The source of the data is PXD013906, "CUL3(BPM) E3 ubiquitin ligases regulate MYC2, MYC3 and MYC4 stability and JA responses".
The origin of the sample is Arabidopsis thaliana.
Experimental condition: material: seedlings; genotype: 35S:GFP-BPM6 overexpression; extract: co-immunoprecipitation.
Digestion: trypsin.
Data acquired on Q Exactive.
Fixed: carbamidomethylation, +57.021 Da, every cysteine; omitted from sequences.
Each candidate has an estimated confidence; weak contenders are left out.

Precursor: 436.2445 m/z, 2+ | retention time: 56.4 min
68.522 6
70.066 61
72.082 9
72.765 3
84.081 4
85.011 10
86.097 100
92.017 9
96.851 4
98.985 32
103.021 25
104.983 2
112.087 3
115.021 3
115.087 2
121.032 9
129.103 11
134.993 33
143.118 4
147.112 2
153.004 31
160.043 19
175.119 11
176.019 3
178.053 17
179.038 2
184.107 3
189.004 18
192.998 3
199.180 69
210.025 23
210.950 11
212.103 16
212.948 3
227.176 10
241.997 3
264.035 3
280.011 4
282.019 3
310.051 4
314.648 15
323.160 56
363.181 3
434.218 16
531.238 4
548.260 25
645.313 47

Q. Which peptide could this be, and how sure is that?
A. {"LIPNAGMR": "secure"}

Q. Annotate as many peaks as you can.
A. 70.066 is imm P, 86.097 is imm L/I, 112.087 is imm R-NH3, 175.119 is y1, 184.107 is PN-CO internal, 199.180 is a2, 212.103 is PN internal, 227.176 is b2, 314.648 is y6-NH3++, 323.160 is y6++, 363.181 is y3, 434.218 is y4, 531.238 is y5-NH3, 548.260 is y5, 645.313 is y6

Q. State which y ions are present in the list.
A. y1, y3, y4, y5 and y6.